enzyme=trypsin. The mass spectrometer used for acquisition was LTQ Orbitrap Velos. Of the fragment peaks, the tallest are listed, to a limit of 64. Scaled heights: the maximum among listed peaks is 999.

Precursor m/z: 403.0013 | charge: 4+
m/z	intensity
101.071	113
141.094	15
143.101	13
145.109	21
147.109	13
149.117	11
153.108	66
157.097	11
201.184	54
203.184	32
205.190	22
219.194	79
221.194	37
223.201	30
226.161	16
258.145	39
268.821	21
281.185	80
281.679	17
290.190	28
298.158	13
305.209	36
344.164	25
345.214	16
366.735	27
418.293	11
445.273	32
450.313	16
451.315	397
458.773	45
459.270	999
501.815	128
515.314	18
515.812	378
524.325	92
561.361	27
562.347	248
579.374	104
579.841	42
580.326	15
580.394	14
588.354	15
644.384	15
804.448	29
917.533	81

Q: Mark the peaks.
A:
| m/z | ion |
|---|---|
| 451.315 | y1 +K[iTRAQ8plex] |
| 226.161 | y1^2+ |
| 579.374 | y2 +Q |
| 290.190 | y2^2+ |
| 418.293 | b1 +[iTRAQ8plex]-I |
| 345.214 | b3^2+ +RD |
| 804.448 | b4 +D |
| 917.533 | b5 +L |
| 459.270 | b5^2+ |
| 515.812 | b6^2+ +L |
| 579.841 | b7^2+ +Q |
| 561.361 | y2-H2O |
| 562.347 | y2-NH3 |
| 281.679 | y2-NH3^2+ |
| 101.071 | immonium Q |
| 305.209 | cleaved tag |

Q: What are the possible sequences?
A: [iTRAQ8plex]-IRDDLLQK[iTRAQ8plex] (prob. 0.99)

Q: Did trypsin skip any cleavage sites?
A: The enzyme failed to cut after R2, giving a count of 1.

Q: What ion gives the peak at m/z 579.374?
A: It is y2 at m/z 579.374: the last 2 residues (QK), charge 1+.

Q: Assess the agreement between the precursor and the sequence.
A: Computed m/z 403.0028, giving -3.7 ppm error.

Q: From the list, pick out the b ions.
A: b1, b3, b4, b5, b6 and b7.